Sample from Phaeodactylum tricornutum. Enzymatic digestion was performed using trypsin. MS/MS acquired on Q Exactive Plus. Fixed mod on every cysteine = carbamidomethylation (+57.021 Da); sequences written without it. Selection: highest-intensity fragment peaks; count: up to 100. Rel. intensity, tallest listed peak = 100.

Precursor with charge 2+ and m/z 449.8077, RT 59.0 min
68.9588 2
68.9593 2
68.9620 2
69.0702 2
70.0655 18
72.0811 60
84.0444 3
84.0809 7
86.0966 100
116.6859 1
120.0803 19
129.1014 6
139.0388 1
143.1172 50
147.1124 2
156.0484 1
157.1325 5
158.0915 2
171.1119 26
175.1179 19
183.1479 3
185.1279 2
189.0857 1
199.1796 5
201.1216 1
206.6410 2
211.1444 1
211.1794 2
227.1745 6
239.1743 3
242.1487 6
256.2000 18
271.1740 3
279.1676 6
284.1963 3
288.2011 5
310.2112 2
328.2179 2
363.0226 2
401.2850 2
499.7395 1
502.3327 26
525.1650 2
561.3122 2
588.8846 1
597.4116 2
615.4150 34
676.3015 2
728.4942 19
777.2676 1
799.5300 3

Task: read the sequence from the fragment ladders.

Taking the precursor at m/z 449.8077 with its charge of 2+, we get a neutral mass of 897.601 Da.

y ladder as read from the C-terminus, with water plus a proton (19.018) as the base:
y1 175.1179: +156.1001 = R
y2 288.2011: +113.0832 = L/I
y3 401.2850: +113.0839 = L/I
y4 502.3327: +101.0477 = T
y5 615.4150: +113.0823 = L/I
y6 728.4942: +113.0792 = L/I
y7 799.5300: +71.0358 = A
From the final y ion to the whole peptide (MH+): 99.08 = V

The b-ion series, read from the N-terminus, with a start of 1.007 (one proton):
b2 171.1119: +170.1046 = a gap that fits A + V, or G + L/I (order open)
b3 284.1963: +113.0844 = L/I

matched_peptide = VAILTLLR; calculated_mass = 897.601 Da. These steps cannot tell L from I.

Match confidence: very strong
Peak annotations:
175.1179 y1+
288.2011 y2+
401.2850 y3+
502.3327 y4+
615.4150 y5+
728.4942 y6+
799.5300 y7+
171.1119 b2+
284.1963 b3+
158.0915 y1-NH3+
271.1740 y2-NH3+
143.1172 a2+
256.2000 a3+
157.1325 int AI-CO
185.1279 int AI
199.1796 int IL-CO
227.1745 int IL
72.0811 V immonium
86.0966 L/I immonium